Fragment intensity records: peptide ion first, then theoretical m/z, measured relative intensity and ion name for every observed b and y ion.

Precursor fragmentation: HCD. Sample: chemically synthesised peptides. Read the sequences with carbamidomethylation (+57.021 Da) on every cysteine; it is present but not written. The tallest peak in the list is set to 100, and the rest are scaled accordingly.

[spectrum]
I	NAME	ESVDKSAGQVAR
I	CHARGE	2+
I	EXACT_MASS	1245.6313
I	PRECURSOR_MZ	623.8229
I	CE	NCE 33
|m/z|相対強度|帰属|
|:-:|:-:|:-:|
|688.374|100|y7+|
|931.496|41|y9+|
|601.342|37|y6+|
|816.469|30|y8+|
|530.305|25|y5+|
|559.302|17|y11++|
|408.738|15|y8++|
|466.251|15|y9++|
|515.786|14|y10++|
|217.082|13|b2+|
|175.119|9|y1+|
|1030.564|6|y10+|
|246.156|5|y2+|
|431.177|5|b4+|
|345.224|4|y3+|
|473.283|3|y4+|
|646.304|3|b6+|
|717.341|2|b7+|
|316.150|1|b3+|

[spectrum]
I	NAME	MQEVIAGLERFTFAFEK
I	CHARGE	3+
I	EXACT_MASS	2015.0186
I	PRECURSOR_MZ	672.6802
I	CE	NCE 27
|m/z|相対強度|帰属|
|:-:|:-:|:-:|
|878.967|100|y15++|
|764.912|37|y13++|
|260.106|30|b2+|
|814.446|30|y14++|
|708.370|23|y12++|
|942.996|18|y16++|
|672.851|17|y11++|
|389.149|13|b3+|
|488.217|6|b4+|
|147.113|5|y1+|
|276.155|3|y2+|
|423.224|2|y3+|
|494.261|1|y4+|
|601.301|1|b5+|
|641.329|1|y5+|
|742.377|1|y6+|

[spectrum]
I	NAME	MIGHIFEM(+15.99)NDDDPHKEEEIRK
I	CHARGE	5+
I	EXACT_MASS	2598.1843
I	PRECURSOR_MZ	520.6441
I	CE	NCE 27
|m/z|相対強度|帰属|
|:-:|:-:|:-:|
|389.216|100|y9+++|
|583.320|52|y9++|
|698.347|18|y11++|
|534.793|14|y8++|
|812.882|12|y13++|
|755.860|11|y12++|
|699.365|9|b6+|
|245.132|7|b2+|
|465.900|7|y11+++|
|427.558|6|y10+++|
|439.212|6|b4+|
|542.257|6|y13+++|
|640.833|6|y10++|
|552.296|5|b5+|
|591.269|5|y14+++|
|717.787|4|b12++|
|147.113|3|y1+|
|416.298|3|y3+|
|504.243|3|y12+++|
|602.760|3|b10++|
|634.283|3|y15+++|
|674.383|3|y5+|
|828.407|3|b7+|
|273.174|2|y4++|
|356.865|2|y8+++|
|414.707|2|b7++|
|488.225|2|b8++|
|545.341|2|y4+|
|721.000|2|y17+++|
|803.426|2|y6+|
|886.399|2|y14++|
|931.521|2|y7+|
|975.443|2|b8+|
|208.653|1|y3++|
|785.694|1|y19+++|

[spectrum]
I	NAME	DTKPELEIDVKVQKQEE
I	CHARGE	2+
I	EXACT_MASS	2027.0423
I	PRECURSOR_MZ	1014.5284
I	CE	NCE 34
|m/z|相対強度|帰属|
|:-:|:-:|:-:|
|842.444|100|y14++|
|533.257|93|y4+|
|888.479|89|y7+|
|987.547|89|y8+|
|661.315|54|y5+|
|1215.658|46|y10+|
|760.384|43|y6+|
|148.060|39|y1+|
|906.491|36|y15++|
|926.483|36|b8+|
|957.015|36|y16++|
|1041.510|36|b9+|
|405.162|32|y3+|
|1102.574|32|y9+|
|217.082|29|b2+|
|684.374|25|b12++|
|1344.701|25|y11+|
|813.399|21|b7+|
|812.451|18|b14++|
|1268.673|18|b11+|
|442.230|14|b4+|

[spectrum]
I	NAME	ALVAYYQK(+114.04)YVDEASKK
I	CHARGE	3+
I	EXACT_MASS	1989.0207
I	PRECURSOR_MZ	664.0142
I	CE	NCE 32
|m/z|相対強度|帰属|
|:-:|:-:|:-:|
|185.128|100|b2+|
|939.478|80|y8+|
|853.923|73|y13++|
|736.873|63|y11++|
|818.404|57|y12++|
|1181.616|55|y9+|
|677.346|51|y6+|
|903.457|46|y14++|
|776.415|39|y7+|
|284.197|31|b3+|
|562.320|29|y5+|
|362.240|20|y3+|
|433.277|19|y4+|
|1309.675|18|y10+|
|655.341|16|y10++|
|147.113|11|y1+|
|1472.738|11|y11+|
|591.312|10|y9++|
|275.208|9|y2+|
|355.234|8|b4+|
|959.999|2|y15++|

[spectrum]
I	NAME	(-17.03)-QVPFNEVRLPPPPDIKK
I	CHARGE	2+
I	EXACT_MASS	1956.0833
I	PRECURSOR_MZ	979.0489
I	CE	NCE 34
|m/z|相対強度|帰属|
|:-:|:-:|:-:|
|1569.806|100|b14+|
|1066.568|85|b9+|
|953.484|60|b8+|
|275.208|49|y2+|
|477.246|46|b8++|
|891.530|33|y8+|
|388.292|31|y3+|
|697.424|29|y6+|
|794.477|22|y7+|
|1163.621|22|b10+|
|147.113|19|y1+|
|533.788|15|b9++|
|873.999|13|y15++|
|1682.890|13|b15+|
|698.314|11|b6+|
|600.372|10|y5+|
|1260.674|9|b11+|
|308.160|7|b3+|
|582.314|6|b10++|
|630.395|5|y11++|
|1160.715|5|y10+|
|1004.614|4|y9+|
|1259.783|4|y11+|
|751.938|3|y13++|
|1357.726|3|b12+|
|1810.985|3|b16+|
|455.229|2|b4+|
|694.917|2|y12++|
|797.383|2|b7+|
|1388.826|2|y12+|
|211.108|1|b2+|
|503.319|1|y4+|
|1649.937|1|y14+|

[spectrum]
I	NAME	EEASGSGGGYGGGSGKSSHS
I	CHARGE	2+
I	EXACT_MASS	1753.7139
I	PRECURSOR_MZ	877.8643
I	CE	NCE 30
|m/z|相対強度|帰属|
|:-:|:-:|:-:|
|860.386|100|y10+|
|1194.513|47|y14+|
|748.822|39|y18++|
|713.297|36|b17++|
|259.092|34|b2+|
|243.109|31|y2+|
|417.173|31|y4+|
|803.364|31|y9+|
|1338.567|30|y16+|
|1137.492|27|y13+|
|1080.470|26|y12+|
|669.781|24|b16++|
|330.141|20|y3+|
|746.343|19|y8+|
|641.276|18|y15++|
|602.289|17|y6+|
|1023.449|16|y11+|
|1425.599|16|y17+|
|825.343|15|b19++|
|1281.545|15|y15+|
|689.321|11|y7+|
|813.343|9|y19++|
|597.760|7|y14++|
|545.268|6|y5+|
|732.279|6|b9+|
|1496.636|6|y18+|

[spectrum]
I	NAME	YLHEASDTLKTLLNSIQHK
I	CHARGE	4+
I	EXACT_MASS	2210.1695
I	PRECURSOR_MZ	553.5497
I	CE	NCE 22
|m/z|相対強度|帰属|
|:-:|:-:|:-:|
|645.681|100|y17+++|
|465.949|29|y12+++|
|743.401|24|b13++|
|612.346|20|y5+|
|686.859|18|b12++|
|412.230|16|y3+|
|556.981|16|y15+++|
|599.995|16|y16+++|
|277.155|14|b2+|
|414.214|14|b3+|
|363.698|12|y6++|
|525.314|12|y4+|
|843.938|12|b15++|
|591.354|10|y10++|
|800.422|10|b14++|
|816.352|10|b7+|
|306.677|8|y5++|
|527.306|8|y9++|
|533.951|8|b14+++|
|726.389|8|y6+|
|562.961|6|b15+++|
|647.896|6|y11++|
|683.376|6|y18+++|
|689.029|6|b18+++|
|147.113|4|y1+|
|459.204|4|b8++|
|533.302|4|y14+++|
|543.256|4|b4+|
|600.656|4|b16+++|
|630.317|4|b11++|
|917.400|4|b8+|
|1030.484|4|b9+|
|263.161|2|y4++|
|420.240|2|y7++|
|432.266|2|y11+++|